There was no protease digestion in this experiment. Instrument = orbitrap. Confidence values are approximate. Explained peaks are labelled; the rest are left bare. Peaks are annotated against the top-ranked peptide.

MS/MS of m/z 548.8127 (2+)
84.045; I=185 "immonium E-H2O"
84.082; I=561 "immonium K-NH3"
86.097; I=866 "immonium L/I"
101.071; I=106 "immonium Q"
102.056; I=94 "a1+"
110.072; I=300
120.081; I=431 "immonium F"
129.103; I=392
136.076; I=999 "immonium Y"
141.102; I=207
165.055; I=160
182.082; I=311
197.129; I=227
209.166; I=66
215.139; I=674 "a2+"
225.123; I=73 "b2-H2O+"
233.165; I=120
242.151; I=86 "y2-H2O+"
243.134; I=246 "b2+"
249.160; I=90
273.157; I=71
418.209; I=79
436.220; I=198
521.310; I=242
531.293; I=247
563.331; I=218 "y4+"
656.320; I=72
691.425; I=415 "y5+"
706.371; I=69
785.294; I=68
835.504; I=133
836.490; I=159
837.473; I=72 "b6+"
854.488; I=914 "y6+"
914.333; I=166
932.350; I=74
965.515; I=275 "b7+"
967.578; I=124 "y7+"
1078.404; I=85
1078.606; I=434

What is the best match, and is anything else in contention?
ELYKRFQL, probability 0.99